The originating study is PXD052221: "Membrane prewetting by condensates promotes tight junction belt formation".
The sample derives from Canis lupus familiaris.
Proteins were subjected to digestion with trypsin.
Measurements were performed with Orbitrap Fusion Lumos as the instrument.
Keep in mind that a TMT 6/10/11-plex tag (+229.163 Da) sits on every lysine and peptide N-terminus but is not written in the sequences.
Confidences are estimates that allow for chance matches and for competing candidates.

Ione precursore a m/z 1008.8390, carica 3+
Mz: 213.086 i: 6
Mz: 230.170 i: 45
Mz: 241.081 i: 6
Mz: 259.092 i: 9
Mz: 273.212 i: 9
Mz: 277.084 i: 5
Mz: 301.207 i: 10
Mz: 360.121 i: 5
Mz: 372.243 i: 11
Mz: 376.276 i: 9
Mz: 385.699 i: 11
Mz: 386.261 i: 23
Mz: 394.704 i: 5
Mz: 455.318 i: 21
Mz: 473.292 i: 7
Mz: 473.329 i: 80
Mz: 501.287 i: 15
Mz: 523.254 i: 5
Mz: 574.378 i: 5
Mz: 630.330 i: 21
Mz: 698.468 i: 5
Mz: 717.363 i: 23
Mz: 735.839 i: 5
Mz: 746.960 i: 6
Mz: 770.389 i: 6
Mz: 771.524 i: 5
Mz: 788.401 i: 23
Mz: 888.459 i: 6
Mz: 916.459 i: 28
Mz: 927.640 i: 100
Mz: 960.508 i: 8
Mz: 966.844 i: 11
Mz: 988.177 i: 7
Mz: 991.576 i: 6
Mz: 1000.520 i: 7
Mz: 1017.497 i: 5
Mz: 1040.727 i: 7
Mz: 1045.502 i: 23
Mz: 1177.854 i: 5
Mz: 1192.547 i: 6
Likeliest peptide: AAEESAQEM[Oxidation]M[Oxidation]EEEEEIPKPK (confidence 0.99)
Modified residues: oxidation on M9 and oxidation on M10 | Chemical formula: C119[13C]12H213N26[15N]3O47S2 | Calculated mass: 3023.4924 Da | Precursor mass error: +0.9 ppm | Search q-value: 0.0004 | From protein: G1 to S phase transition 1 (GSPT1, A0A8C0N684) | Organism: Canis lupus | Residues the ladder does not order: M10-E15, P17-K18
Peak labels: y4 (927.640); y2 (473.329); whole tag (230.170); b7 (916.459); b8 (1045.502); b5 (717.363); b6 (788.401); b4 (630.330); y2-H2O (455.318); b3 (501.287); b2 (372.243); b1 (301.207); y1 (376.276); a1 (273.212); int EE (259.092); a3 (473.292); y5 (1040.727); b6-H2O (770.389); int EE-H2O (241.081); b9 (1192.547); a7 (888.459); int EM[Oxidation] (277.084)